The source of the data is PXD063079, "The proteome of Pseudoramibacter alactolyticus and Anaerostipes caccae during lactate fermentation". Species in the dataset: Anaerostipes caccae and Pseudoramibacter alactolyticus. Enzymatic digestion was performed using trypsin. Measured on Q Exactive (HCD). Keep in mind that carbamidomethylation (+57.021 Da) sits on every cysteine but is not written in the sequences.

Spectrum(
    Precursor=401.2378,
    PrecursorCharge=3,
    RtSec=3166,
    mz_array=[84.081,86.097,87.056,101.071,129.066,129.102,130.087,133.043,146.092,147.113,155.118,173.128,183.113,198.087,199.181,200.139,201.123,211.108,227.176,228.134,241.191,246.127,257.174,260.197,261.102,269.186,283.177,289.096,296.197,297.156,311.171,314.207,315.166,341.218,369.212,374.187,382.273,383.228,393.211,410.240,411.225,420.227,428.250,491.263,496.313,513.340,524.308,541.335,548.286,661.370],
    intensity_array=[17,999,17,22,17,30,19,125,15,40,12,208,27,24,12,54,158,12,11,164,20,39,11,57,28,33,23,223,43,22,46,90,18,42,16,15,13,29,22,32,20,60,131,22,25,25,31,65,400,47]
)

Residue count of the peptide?
Number of residues: 11.

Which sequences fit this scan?
SLLNIIGACIK 99%

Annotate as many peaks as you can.
84.081  immonium K-NH3
86.097  immonium L/I
87.056  immonium N
101.071  internal GA-CO
129.066  internal GA
129.102  y1-H2O+
130.087  y1-NH3+
133.043  immonium C(cam)
147.113  y1+
173.128  a2+
183.113  b2-H2O+
199.181  internal LL-CO
200.139  internal LN-CO
201.123  b2+
227.176  internal LL
228.134  internal LN
260.197  y2+
289.096  internal GAC
296.197  b3-H2O+
314.207  b3+
341.218  internal LLN
410.240  b4-H2O+
411.225  b4-NH3+
420.227  y3+
428.250  b4+
491.263  y4+
513.340  a5+
524.308  b5-NH3+
541.335  b5+
548.286  y5+
661.370  y6+